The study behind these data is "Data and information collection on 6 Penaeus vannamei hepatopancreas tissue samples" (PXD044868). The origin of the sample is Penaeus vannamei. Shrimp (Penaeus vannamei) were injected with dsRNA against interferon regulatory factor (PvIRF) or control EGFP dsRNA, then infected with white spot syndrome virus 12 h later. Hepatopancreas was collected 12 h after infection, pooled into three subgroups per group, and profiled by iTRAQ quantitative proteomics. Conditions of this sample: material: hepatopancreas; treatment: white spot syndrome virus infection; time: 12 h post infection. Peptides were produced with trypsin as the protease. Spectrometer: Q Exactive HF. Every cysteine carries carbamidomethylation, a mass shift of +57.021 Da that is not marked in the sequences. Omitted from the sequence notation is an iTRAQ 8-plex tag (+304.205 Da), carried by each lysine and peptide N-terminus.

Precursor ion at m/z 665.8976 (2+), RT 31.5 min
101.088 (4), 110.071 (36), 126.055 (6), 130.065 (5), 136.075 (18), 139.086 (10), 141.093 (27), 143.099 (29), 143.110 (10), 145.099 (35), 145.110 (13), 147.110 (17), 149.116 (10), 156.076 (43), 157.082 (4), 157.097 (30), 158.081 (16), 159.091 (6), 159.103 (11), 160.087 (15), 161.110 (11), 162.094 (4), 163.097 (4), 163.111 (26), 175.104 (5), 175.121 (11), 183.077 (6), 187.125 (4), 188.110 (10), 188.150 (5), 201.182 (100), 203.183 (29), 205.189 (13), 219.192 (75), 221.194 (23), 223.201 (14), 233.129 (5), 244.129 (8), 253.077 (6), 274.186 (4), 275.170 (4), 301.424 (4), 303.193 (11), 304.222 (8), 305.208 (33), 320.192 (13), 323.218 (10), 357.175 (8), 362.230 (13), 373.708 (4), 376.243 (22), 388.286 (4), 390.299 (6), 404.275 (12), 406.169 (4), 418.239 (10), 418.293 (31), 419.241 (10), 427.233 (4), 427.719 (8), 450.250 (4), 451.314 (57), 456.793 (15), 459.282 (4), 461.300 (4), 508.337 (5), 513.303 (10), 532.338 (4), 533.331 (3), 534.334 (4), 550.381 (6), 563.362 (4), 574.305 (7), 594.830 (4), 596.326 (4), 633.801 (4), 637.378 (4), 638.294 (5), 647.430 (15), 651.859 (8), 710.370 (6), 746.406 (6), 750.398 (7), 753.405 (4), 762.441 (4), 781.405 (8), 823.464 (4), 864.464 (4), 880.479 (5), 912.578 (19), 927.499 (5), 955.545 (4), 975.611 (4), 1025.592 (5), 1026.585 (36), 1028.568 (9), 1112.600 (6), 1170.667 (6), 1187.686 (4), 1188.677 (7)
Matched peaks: 305.21: cleaved tag | 362.23: b1 | 451.31: y1 | 508.34: y2 | 596.33: b3 | 710.37: b4 | 823.46: b5 | 880.48: b6
Best hit: GFSNLGK - 0.90
Elemental formula: C46[13C]14H99N15[15N]2O16
Calculated mass: 1329.7866 Da
Precursor error: -4.5 ppm
Share of listed intensity explained: 10%
Neutral mass: 1329.781 Da
Residues whose order the peaks leave open: F2-S3